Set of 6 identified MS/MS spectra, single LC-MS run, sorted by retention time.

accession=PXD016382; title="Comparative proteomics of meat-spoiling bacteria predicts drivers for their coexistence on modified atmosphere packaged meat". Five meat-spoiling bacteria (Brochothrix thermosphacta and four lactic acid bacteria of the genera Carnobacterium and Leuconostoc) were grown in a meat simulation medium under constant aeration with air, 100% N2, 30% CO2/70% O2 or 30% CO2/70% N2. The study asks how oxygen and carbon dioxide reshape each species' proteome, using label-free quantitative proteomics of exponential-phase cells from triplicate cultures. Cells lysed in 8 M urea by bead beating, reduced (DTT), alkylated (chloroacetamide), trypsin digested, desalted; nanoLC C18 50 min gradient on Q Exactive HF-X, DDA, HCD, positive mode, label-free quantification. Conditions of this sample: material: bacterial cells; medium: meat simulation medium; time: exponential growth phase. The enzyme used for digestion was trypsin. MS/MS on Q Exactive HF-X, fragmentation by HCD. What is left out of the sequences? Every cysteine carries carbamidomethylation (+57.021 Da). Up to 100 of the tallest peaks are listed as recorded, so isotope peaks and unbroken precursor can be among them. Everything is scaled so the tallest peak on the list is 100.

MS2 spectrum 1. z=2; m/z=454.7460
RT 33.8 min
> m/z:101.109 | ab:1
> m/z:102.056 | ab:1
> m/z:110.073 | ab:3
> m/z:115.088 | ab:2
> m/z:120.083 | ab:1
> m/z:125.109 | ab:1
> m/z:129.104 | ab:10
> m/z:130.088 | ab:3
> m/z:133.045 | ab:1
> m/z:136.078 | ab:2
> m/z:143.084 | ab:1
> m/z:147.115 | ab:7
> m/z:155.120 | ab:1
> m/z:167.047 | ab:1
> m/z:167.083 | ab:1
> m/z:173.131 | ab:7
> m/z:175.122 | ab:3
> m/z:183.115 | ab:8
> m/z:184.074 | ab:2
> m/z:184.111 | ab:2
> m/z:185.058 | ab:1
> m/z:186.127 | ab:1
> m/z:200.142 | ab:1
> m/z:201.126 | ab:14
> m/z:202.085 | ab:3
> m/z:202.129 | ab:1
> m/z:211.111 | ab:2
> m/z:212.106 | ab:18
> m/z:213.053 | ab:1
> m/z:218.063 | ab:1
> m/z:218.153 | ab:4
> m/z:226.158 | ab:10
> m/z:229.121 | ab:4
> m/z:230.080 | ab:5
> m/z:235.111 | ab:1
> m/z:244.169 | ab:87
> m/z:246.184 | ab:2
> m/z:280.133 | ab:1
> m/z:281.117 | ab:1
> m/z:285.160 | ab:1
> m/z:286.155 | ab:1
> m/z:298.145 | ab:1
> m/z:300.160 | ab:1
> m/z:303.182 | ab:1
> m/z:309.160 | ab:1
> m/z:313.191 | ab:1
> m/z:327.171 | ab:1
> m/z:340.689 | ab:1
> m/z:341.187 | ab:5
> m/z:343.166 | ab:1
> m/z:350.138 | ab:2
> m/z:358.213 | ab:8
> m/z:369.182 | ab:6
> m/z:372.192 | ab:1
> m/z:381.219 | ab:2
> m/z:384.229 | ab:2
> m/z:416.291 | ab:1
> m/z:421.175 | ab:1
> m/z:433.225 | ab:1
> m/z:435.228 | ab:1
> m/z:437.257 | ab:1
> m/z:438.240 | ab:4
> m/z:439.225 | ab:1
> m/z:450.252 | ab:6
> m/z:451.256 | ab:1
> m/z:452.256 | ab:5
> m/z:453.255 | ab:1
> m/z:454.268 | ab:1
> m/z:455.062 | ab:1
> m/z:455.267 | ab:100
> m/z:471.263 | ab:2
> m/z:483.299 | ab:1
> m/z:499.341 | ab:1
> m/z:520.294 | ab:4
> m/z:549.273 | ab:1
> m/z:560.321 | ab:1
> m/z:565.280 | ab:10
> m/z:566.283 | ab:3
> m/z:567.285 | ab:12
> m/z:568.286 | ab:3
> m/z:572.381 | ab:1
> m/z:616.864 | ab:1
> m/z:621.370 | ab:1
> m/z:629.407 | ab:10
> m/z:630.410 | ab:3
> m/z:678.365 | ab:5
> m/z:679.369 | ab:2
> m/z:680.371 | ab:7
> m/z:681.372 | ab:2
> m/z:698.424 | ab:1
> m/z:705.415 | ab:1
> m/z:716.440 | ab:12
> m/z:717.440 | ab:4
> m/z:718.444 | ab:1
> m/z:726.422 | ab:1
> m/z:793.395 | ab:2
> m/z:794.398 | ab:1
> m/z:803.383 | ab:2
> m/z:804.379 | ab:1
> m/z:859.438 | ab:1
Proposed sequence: EVIDAYAK, probability 99%
Elemental formula: C41H65N9O14 | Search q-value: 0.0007
Fragment matches: 201.126 a2, 567.285 y5, 129.104 y1-H2O, 147.115 y1, 680.371 y6, 452.256 y4, 218.153 y2, 229.121 b2, 130.088 y1-NH3, 568.286 y5 isotope, 381.219 y3, 136.078 imm(Y), 681.372 y6 isotope, 211.111 b2-H2O, 340.689 y6++, 202.129 a2 isotope, 102.056 a1, 101.109 imm(K), 439.225 b4-H2O, 200.142 y2-H2O, 549.273 y5-H2O, 435.228 y4-NH3
Looks chimeric with: NDIDFQR (2+, m/z 454.22): 175.122 y1, 230.080 b2, 303.182 y2, 343.166 b3, 450.252 y3, 565.280 y4, 678.365 y5, 793.395 y6

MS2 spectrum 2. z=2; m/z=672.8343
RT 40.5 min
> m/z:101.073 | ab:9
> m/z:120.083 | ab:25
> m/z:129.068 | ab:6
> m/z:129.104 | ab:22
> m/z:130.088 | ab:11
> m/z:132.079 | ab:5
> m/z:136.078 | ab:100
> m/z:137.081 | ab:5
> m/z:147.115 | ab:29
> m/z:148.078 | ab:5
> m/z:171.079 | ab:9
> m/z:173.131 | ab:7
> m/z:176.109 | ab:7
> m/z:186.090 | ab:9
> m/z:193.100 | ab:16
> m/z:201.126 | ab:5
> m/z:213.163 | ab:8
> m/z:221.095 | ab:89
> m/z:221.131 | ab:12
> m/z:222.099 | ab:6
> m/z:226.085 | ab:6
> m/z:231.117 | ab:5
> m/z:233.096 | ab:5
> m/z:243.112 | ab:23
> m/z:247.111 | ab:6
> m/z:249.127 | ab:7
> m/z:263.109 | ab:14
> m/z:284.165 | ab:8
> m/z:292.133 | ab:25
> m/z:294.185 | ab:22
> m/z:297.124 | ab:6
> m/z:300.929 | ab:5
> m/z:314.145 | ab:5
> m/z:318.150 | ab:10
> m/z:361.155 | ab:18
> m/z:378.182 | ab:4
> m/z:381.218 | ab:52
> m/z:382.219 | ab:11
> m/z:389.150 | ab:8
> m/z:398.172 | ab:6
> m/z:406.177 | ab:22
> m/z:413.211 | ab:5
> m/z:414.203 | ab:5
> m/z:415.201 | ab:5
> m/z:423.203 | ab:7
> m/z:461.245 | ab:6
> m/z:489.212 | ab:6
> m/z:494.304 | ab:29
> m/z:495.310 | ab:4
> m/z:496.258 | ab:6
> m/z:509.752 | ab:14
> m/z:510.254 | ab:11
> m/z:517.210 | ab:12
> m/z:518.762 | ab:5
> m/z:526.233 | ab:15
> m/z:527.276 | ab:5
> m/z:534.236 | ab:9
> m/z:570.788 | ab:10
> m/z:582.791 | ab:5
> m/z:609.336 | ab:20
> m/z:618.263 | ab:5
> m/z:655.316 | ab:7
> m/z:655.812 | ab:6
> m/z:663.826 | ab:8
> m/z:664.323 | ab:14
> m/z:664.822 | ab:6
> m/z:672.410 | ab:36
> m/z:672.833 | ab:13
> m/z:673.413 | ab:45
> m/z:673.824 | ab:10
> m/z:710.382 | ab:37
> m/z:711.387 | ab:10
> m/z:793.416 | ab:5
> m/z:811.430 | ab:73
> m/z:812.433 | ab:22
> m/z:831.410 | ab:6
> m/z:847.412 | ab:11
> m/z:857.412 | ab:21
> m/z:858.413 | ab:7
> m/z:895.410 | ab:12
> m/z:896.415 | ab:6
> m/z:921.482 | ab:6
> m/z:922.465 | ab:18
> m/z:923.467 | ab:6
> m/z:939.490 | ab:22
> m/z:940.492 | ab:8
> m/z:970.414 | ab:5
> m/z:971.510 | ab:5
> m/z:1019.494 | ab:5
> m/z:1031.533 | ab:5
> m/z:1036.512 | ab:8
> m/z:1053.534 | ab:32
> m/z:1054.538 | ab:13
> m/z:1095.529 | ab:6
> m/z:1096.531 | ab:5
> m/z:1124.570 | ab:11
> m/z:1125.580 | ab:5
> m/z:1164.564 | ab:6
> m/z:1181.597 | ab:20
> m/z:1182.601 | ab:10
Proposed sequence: YGANQTTDISFK, probability 99%
Elemental formula: C59H89N15O21 | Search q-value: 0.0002
Fragment matches: 136.078 imm(Y), 221.095 b2, 811.430 y7, 381.218 y3, 710.382 y6, 1053.534 y9, 494.304 y4, 147.115 y1, 120.083 imm(F), 292.133 b3, 243.112 int. NQ, 294.185 y2, 812.433 y7 isotope, 939.490 y8, 129.104 y1-H2O, 406.177 b4, 1181.597 y11, 609.336 y5, 922.465 y8-NH3, 193.100 a2, 664.323 precursor-NH3++, 1054.538 y9 isotope, 672.833 precursor++, 517.210 b5-NH3, 1124.570 y10, 382.219 y3 isotope, 130.088 y1-NH3, 711.387 y6 isotope, 1182.601 y11 isotope, 101.073 imm(Q), 186.090 int. AN, 534.236 b5, 663.826 precursor-H2O++, 1036.512 y9-NH3, 940.492 y8 isotope, 389.150 b4-NH3, 173.131 int. IS-CO, 664.822 precursor-NH3++ isotope, 222.099 b2 isotope, 1164.564 y11-NH3, 461.245 y8-H2O++, 921.482 y8-H2O, 923.467 y8-NH3 isotope, 129.068 int. GA, 518.762 y9-NH3++, 527.276 y9++, 201.126 int. IS, 137.081 imm(Y) isotope, 618.263 b6-NH3, 415.201 int. ANQT, 1125.580 y10 isotope, 582.791 y11-NH3++, 793.416 y7-H2O, 495.310 y4 isotope, 378.182 a4

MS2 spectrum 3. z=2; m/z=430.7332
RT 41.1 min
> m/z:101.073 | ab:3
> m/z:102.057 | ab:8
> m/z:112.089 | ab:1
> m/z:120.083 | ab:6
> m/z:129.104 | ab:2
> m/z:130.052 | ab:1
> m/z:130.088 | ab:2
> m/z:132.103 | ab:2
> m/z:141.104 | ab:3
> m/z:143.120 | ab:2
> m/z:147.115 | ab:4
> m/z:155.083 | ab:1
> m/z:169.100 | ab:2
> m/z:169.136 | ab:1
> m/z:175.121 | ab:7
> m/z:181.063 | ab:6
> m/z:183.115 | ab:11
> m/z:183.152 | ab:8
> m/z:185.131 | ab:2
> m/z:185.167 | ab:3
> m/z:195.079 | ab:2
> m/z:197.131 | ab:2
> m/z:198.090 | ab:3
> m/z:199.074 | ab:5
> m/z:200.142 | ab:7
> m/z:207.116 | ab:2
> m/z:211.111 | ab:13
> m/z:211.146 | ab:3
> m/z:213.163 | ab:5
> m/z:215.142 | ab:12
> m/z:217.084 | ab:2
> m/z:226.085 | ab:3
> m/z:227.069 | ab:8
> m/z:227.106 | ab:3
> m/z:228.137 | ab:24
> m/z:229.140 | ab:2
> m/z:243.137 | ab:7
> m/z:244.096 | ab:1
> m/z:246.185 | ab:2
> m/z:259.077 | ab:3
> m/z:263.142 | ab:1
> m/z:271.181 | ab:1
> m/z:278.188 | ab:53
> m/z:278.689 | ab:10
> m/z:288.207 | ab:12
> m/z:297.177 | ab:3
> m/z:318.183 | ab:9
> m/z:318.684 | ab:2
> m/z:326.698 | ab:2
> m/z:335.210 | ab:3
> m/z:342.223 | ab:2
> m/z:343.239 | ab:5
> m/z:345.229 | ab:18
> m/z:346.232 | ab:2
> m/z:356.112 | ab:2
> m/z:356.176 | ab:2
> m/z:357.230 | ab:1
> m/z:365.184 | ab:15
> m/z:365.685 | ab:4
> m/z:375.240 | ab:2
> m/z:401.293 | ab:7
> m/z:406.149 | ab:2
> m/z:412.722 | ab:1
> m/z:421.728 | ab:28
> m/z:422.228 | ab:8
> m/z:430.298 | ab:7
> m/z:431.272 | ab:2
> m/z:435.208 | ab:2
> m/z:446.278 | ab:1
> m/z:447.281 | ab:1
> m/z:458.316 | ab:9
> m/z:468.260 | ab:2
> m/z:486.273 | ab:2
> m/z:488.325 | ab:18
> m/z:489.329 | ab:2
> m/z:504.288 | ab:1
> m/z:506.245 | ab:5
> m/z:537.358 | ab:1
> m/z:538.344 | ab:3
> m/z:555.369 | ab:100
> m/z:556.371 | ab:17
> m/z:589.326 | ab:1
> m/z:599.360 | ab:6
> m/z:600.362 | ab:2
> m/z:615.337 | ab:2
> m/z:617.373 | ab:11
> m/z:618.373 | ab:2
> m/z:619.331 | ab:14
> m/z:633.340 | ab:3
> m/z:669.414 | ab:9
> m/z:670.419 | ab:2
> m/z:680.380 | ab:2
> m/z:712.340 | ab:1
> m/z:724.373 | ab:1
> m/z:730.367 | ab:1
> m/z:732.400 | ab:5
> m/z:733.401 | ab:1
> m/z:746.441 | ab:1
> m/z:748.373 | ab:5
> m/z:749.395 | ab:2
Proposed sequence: QDESLRL, probability 99%
Elemental formula: C35H61N11O14 | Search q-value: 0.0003
Fragment matches: 421.728 precursor-H2O++, 488.325 y4, 365.184 b6++, 288.207 y2, 617.373 y5, 422.228 precursor-H2O++ isotope, 227.069 b2-NH3, 102.057 imm(E), 401.293 y3, 599.360 y5-H2O, 732.400 y6, 365.685 b6++ isotope, 101.073 a1, 226.085 b2-H2O, 132.103 y1, 489.329 y4 isotope, 618.373 y5 isotope, 356.176 b6-H2O++, 356.112 b3-NH3, 600.362 y5-H2O isotope, 486.273 int. ESLR, 271.181 y2-NH3, 733.401 y6 isotope, 244.096 b2, 112.089 imm(R-NH3), 712.340 b6-NH3, 357.230 int. SLR
Looks chimeric with: LEIAMER (2+, m/z 431.24): 175.121 y1, 243.137 b2, 435.208 y3, 506.245 y4, 619.331 y5, 748.373 y6

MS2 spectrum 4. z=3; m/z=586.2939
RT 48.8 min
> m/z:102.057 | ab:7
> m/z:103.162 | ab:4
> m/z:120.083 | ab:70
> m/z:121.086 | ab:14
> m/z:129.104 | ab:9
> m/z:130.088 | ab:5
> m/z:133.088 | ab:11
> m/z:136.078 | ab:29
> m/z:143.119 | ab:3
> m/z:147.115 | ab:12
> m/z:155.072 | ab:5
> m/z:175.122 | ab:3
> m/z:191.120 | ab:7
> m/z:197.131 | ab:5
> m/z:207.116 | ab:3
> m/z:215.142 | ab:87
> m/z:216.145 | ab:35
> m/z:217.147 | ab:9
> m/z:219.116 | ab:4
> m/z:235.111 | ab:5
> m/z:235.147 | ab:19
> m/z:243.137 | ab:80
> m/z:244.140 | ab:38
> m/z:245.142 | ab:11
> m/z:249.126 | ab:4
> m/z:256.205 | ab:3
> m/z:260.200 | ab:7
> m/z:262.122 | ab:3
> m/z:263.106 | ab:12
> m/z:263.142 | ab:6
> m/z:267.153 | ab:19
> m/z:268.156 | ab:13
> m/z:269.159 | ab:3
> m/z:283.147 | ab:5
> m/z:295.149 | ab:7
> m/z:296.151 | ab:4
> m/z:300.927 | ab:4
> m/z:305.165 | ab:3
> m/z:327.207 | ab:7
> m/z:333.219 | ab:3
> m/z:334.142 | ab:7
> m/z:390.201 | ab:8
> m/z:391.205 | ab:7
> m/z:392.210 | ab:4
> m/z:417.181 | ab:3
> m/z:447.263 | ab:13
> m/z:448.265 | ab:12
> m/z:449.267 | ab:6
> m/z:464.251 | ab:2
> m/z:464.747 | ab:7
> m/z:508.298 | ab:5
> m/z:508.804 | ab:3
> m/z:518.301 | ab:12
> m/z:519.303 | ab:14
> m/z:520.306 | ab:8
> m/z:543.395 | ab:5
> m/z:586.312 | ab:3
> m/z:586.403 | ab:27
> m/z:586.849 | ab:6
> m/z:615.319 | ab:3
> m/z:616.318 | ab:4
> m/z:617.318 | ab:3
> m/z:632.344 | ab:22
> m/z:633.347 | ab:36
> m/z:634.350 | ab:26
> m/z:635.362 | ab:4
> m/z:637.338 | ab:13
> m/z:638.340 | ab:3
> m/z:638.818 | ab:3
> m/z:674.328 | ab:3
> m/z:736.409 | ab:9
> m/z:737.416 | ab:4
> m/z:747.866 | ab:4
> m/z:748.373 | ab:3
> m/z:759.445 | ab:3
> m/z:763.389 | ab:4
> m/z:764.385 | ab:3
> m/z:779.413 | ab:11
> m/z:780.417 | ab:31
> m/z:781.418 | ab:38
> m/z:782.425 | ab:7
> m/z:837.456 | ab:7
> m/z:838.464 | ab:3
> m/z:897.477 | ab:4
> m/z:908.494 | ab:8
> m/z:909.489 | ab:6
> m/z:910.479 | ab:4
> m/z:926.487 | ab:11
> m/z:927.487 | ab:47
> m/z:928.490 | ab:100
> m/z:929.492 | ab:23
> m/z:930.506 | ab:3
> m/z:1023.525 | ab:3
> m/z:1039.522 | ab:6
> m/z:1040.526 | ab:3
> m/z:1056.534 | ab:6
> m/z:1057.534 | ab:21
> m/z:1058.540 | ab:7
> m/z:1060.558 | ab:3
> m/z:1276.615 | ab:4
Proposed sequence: VYFADTYEEHLELK, probability 99%
Elemental formula: C82H117N17O26 | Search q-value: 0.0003
Fragment matches: 120.083 imm(F), 136.078 imm(Y), 235.147 a2, 121.086 imm(F) isotope, 147.115 y1, 129.104 y1-H2O, 260.200 y2, 102.057 imm(E), 263.142 b2, 130.088 y1-NH3, 897.477 y7, 747.866 y12++, 1276.615 y10, 674.328 y11++, 1060.558 y8, 748.373 y12++ isotope, 638.818 y10++
Looks chimeric with: FDATVEVAYR (2+, m/z 585.80): 175.122 y1, 263.106 b2, 334.142 b3, 508.298 y4, 637.338 y5, 736.409 y6, 837.456 y7, 908.494 y8, 1023.525 y9

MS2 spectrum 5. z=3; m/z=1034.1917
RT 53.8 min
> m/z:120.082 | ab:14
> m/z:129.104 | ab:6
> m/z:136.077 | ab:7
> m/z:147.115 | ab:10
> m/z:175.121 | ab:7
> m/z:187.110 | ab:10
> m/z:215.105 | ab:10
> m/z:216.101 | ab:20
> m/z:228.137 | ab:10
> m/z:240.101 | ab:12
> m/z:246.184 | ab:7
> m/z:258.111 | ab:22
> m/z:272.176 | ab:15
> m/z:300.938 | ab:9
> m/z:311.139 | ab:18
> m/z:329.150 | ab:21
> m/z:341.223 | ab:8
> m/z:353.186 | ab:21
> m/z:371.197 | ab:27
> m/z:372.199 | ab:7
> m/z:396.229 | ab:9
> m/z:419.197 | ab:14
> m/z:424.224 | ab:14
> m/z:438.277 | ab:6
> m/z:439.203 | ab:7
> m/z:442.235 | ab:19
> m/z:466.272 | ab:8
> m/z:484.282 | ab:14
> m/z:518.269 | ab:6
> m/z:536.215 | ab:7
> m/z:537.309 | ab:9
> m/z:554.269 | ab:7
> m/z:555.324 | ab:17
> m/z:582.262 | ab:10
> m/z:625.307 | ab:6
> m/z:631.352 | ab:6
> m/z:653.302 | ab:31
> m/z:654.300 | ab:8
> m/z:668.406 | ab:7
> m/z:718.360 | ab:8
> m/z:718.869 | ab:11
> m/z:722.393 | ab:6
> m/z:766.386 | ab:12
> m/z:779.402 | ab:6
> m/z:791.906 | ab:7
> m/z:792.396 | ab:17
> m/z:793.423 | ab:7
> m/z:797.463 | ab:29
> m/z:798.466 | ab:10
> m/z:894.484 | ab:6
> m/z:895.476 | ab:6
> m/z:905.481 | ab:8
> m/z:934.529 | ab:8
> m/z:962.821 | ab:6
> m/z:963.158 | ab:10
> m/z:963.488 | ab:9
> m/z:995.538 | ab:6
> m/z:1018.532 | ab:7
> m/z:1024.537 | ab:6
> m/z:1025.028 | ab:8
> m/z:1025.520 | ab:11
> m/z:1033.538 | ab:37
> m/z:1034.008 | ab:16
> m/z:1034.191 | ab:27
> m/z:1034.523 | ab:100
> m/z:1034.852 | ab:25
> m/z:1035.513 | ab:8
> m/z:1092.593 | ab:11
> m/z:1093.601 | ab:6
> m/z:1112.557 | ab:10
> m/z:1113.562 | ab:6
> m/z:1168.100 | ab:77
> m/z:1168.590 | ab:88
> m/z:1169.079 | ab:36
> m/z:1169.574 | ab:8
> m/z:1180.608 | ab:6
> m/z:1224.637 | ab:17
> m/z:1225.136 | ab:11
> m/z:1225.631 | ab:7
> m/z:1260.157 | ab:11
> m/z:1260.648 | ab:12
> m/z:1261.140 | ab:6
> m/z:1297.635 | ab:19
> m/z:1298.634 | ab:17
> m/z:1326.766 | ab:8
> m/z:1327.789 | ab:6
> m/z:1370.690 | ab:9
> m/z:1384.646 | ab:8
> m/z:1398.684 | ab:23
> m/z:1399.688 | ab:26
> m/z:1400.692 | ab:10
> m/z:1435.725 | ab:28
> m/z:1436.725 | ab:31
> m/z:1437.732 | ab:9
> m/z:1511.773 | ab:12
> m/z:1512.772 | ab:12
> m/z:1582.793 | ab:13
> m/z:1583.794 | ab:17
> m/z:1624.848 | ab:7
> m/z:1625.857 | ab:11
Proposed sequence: DVFGYAIPSDKVGECWAISAHPNGPSVVK, probability 98%
Elemental formula: C140H210N36O42S | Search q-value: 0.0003
Fragment matches: 1168.100 y22++, 653.302 b6, 797.463 y8, 1034.191 precursor+++, 1224.637 y23++, 419.197 b4, 120.082 imm(F), 766.386 b7, 1092.593 y11, 1225.136 y23++ isotope, 1260.157 y24++, 187.110 a2, 147.115 y1, 582.262 b5, 798.466 y8 isotope, 963.158 y27+++ isotope, 215.105 b2, 963.488 y27+++ 2nd isotope, 654.300 b6 isotope, 934.529 y9, 554.269 a5, 439.203 int. FGYA, 246.184 y2, 136.077 imm(Y), 1225.631 y23++ 2nd isotope, 1018.532 y19++, 962.821 y27+++, 625.307 a6, 129.104 y1-H2O, 1093.601 y11 isotope
Looks chimeric with: EQLIFPEVDYDTVDKVR (2+, m/z 1033.54): 175.121 y1, 258.111 b2, 371.197 b3, 484.282 b4, 631.352 b5, 1435.725 y12, 1582.793 y13

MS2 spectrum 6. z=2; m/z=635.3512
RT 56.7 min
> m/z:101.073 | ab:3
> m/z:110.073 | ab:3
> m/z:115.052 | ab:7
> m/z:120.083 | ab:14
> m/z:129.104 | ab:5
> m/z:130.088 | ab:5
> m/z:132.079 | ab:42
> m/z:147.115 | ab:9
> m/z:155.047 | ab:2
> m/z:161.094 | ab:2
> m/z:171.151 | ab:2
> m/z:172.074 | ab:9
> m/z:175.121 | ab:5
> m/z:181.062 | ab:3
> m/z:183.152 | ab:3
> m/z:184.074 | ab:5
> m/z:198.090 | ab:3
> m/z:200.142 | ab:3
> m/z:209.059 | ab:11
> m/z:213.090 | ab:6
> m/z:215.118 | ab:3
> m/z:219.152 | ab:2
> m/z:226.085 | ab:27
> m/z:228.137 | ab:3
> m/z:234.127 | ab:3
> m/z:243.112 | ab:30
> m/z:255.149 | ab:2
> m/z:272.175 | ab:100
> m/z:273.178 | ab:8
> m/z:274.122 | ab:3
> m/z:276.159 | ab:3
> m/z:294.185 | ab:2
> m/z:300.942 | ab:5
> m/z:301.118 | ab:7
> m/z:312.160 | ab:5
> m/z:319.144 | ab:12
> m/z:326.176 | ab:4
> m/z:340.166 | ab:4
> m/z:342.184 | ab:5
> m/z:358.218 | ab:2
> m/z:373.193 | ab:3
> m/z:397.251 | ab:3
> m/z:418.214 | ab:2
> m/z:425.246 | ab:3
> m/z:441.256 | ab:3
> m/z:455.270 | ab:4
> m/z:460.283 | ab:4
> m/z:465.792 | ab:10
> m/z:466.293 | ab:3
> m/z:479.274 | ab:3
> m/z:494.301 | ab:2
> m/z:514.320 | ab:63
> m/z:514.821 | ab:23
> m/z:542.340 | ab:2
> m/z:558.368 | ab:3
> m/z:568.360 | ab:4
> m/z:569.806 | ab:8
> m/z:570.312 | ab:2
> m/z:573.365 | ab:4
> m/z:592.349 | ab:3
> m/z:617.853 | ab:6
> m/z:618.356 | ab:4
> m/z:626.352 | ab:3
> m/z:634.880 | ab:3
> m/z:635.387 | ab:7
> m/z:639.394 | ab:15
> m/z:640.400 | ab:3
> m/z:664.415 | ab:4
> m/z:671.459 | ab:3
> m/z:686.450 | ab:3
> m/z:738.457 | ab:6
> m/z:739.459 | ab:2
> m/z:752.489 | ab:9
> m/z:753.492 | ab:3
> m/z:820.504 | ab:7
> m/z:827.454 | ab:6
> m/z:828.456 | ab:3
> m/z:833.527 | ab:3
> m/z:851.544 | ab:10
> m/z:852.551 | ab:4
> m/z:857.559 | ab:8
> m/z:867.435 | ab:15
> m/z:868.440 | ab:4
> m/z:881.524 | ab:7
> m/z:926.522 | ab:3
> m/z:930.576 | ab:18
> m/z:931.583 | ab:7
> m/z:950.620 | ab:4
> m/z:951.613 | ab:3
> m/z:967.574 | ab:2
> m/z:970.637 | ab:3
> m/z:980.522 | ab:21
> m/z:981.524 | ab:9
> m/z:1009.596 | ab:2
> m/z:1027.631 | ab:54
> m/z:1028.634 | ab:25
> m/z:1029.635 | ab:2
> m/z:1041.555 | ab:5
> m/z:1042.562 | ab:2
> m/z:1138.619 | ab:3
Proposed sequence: STNFGVGISIFK, probability 90%
Elemental formula: C59H92N14O17 | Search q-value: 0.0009
Fragment matches: 120.083 imm(F), 147.115 y1, 820.504 y8, 129.104 y1-H2O, 130.088 y1-NH3, 664.415 y6, 626.352 precursor-H2O++, 494.301 y4, 967.574 y9, 294.185 y2, 161.094 a2
Looks chimeric with: NQPPFLLAIEK (2+, m/z 635.37): 243.112 b2, 276.159 y2, 340.166 b3, 460.283 y4, 573.365 y5, 686.450 y6, 833.527 y7, 930.576 y8, 1027.631 y9